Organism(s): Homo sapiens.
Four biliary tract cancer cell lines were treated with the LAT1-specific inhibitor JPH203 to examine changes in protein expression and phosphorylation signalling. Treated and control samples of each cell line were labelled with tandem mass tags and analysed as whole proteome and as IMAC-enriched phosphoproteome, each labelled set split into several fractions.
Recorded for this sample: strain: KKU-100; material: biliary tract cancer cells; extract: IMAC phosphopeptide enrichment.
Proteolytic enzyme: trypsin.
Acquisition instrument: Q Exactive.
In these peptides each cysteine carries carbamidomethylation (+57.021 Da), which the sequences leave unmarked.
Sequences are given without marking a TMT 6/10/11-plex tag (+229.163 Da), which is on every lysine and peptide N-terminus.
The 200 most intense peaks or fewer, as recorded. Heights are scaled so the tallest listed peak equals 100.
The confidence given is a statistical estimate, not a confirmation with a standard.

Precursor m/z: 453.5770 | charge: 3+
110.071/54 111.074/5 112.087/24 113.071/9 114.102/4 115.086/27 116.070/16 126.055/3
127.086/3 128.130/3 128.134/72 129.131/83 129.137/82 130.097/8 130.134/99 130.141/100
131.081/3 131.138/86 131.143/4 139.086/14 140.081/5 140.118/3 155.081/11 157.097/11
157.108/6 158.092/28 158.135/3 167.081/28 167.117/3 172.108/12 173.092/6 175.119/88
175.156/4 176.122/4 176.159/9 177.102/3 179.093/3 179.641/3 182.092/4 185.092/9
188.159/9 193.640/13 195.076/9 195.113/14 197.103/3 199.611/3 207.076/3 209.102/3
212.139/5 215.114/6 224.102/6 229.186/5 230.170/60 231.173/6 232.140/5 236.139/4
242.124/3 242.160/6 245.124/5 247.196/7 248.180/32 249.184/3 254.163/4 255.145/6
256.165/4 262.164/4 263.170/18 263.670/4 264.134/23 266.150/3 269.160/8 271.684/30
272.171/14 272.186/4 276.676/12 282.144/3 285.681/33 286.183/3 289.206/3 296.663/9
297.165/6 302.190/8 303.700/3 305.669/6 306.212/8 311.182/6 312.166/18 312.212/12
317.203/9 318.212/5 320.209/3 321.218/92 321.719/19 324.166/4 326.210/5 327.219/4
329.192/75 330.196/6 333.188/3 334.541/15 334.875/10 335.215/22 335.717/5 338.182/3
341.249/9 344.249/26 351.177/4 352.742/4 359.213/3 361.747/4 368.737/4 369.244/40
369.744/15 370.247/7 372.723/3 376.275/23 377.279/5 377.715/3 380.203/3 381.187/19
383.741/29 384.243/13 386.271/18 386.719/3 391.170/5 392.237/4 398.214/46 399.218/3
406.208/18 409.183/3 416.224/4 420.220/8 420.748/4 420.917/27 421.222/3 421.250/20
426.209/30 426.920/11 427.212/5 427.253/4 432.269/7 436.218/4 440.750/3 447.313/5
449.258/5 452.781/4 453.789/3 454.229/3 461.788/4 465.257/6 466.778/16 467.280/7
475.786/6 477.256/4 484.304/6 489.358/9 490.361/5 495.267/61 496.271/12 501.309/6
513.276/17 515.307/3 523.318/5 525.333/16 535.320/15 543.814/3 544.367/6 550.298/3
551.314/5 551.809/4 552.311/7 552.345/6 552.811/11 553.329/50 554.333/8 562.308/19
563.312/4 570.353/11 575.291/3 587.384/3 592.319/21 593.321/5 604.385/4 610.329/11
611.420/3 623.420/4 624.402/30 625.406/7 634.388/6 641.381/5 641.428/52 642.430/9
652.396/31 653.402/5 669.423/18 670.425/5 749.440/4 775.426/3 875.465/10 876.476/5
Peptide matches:
#1 RPSVPPS(ph)PGR - very high, 99%
Molecular formula: C53[13C]4H97N17[15N]O18P
Precursor error: +1.6 ppm
Matched intensity: 54%
Backbone bonds with an ion: 8 of 9
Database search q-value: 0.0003
Source protein: 1-phosphatidylinositol 3-phosphate 5-kinase (PIKFYVE, Q9Y2I7)
Residues: 1520-1529
Taxon: Homo sapiens
Neutral mass: 1357.709 Da
Order not shown by the fragments: P2-S3
Annotation: y1 (175.119) | y2 (232.140) | y3 (329.192) | b1 (386.271) | b1^2+ (193.640) | b3 (570.353) | b3^2+ (285.681) | b4 (669.423) | b4^2+ (335.215) | b5^2+ (383.741) | b6^2+ (432.269) | y1-H2O (157.108) | y1-NH3 (158.092) | y2-NH3 (215.114) | y3-H2O (311.182) | y3-NH3 (312.166) | y4-H3PO4 (398.214) | y4-H3PO4^2+ (199.611) | y5-H3PO4 (495.267) | y6-H3PO4 (592.319) | y6-H3PO4^2+ (296.663) | y9-H3PO4 (875.465) | b3-H2O (552.345) | b3-NH3 (553.329) | b3-H2O^2+ (276.676) | b4-NH3 (652.396) | b4-H2O^2+ (326.210) | b7-H3PO4^2+ (466.778) | b8-H3PO4^2+ (515.307) | b9-H3PO4^2+ (543.814) | a4 (641.428) | parent-H3PO4^3+ (420.917) | imm(R-NH3) (112.087) | intact tag (230.170) | reporter (128.130) | reporter (128.134) | reporter (129.131) | reporter (129.137) | reporter (130.134) | reporter (130.141) | reporter (131.138) | reporter (131.143) | y1 iso1 (176.122) | intact tag iso1 (231.173) | b3^2+ iso1 (286.183) | y6-H3PO4^2+ iso1 (297.165) | y3 iso1 (330.196) | b4^2+ iso1 (335.717) | b5^2+ iso1 (384.243) | y4-H3PO4 iso1 (399.218) | parent-H3PO4^3+ iso1 (421.250) | b7-H3PO4^2+ iso1 (467.280) | y5-H3PO4 iso1 (496.271) | b3-NH3 iso1 (554.333) | y6-H3PO4 iso1 (593.321) | a4 iso1 (642.430) | b4-NH3 iso1 (653.402) | b4 iso1 (670.425) | y9-H3PO4 iso1 (876.476)